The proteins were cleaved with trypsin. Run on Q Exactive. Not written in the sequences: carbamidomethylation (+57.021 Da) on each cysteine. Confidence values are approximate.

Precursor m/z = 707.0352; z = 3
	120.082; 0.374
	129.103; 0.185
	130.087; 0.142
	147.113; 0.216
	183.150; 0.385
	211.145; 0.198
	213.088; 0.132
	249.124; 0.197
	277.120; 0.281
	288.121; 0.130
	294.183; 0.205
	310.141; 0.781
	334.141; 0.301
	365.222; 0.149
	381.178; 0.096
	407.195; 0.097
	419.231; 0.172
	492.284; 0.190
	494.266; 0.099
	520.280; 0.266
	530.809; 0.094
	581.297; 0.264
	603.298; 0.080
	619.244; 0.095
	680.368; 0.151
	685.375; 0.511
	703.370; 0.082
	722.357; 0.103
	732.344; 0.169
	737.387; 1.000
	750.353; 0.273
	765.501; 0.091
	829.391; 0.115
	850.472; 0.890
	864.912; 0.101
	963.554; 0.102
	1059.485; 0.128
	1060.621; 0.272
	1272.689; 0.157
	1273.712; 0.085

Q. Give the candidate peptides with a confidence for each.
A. FEGITMAPPDPILGVSEAFK (99%)

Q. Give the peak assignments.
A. {"immonium F": 120.082, "y1-H2O": 129.103, "y1-NH3": 130.087, "y1": 147.113, "internal-PI-CO": 183.150, "internal-PI": 211.145, "internal-PD": 213.088, "a2": 249.124, "b2": 277.120, "internal-SEA": 288.121, "y2": 294.183, "internal-PPD": 310.141, "b3": 334.141, "y3": 365.222, "internal-APPD": 381.178, "internal-PPDP": 407.195, "y4": 494.266, "internal-PPDPI": 520.280, "y10++": 530.809, "y5": 581.297, "y6": 680.368, "y13++": 685.375, "a7": 722.357, "b7-H2O": 732.344, "y7": 737.387, "b7": 750.353, "b8-H2O": 829.391, "y8": 850.472, "y9": 963.554, "b10": 1059.485, "y10": 1060.621, "y12": 1272.689}